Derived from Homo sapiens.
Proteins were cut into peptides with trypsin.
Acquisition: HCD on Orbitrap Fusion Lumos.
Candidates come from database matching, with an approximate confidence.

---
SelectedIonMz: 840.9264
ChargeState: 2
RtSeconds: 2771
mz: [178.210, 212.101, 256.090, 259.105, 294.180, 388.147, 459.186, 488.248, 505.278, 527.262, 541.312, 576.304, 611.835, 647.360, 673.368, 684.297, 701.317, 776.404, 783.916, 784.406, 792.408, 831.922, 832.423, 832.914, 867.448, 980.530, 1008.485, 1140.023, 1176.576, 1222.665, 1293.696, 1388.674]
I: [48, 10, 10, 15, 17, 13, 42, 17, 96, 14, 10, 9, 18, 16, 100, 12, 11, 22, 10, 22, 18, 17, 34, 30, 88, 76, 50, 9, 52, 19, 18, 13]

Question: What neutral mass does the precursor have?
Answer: 1679.838 Da, the result of (m/z minus 1.00728) times 2.

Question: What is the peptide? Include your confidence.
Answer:
1. [Acetyl]-SSGNAK[GG]IGHPAPNFK - confident

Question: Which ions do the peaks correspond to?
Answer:
mz,ion
673.368,y6
505.278,y4
867.448,y8
980.530,y9
1176.576,b11
1008.485,b9
459.186,b5
832.423,prec-NH3^2
776.404,y14^2
1222.665,y10
611.835,y10^2
1293.696,y11
831.922,prec-H2O^2
294.180,y2
488.248,y4-NH3
647.360,y11^2
259.105,internal-SGN
527.262,internal-PAPNF
388.147,b4
684.297,b6-NH3
701.317,b6
212.101,internal-PN
541.312,internal-NAK[GG]I
256.090,b3-H2O
576.304,y5

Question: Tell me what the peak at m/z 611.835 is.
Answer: mz=611.835; ion=y10^2; description=the last 10 residues (KIGHPAPNFK), charge 2+

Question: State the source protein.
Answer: Peroxiredoxin-1 (PRDX1, Q06830), residues 2 to 16.

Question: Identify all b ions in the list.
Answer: b4, b5, b6, b9 and b11.

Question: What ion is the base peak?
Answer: m/z 673.368 is y6: the last 6 residues (PAPNFK), charge 1+.